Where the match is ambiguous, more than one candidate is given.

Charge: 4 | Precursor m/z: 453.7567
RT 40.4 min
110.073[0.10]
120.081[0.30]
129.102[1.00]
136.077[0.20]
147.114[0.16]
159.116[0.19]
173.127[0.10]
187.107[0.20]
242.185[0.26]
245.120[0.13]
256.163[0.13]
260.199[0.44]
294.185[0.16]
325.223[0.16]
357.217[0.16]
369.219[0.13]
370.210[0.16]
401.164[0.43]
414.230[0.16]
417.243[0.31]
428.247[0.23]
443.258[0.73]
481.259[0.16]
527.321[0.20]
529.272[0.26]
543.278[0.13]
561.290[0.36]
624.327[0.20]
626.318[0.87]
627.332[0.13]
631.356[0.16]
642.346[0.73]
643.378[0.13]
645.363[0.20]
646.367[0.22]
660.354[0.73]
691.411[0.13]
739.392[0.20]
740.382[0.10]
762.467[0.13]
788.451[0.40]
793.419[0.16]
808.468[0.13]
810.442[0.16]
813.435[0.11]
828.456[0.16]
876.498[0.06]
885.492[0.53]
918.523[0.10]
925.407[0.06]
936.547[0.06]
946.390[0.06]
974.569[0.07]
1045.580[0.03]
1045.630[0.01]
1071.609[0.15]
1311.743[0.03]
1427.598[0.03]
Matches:
1. LKADVDVSVPKVEGDIK (confidence 99%)
Monoisotopic mass: 1811.0040 Da | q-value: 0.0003 | Organism: Cyprinus carpio | Neutral mass: 1810.998 Da
Annotation: y(1)-H2O+ = 129.102 | int. PKVEGD = 626.318 | b(6)+ = 642.346 | y(6)+ = 660.354 | y(8)++ = 443.258 | y(8)+ = 885.492 | y(2)+ = 260.199 | y(7)+ = 788.451 | y(5)+ = 561.290 | b(2)+ = 242.185 | b(4)+ = 428.247 | int. VS = 187.107 | b(5)+ = 527.321 | b(6)-H2O+ = 624.327 | y(1)+ = 147.114 | y(4)-H2O+ = 414.230 | int. VPK = 325.223 | b(8)+ = 828.456 | y(3)-H2O+ = 357.217 | b(8)-H2O+ = 810.442 | y(10)+ = 1071.609 | y(5)-H2O+ = 543.278

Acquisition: The sample was sourced from Cyprinus carpio. The proteins underwent trypsin digestion. Analysis was carried out on TripleTOF 5600.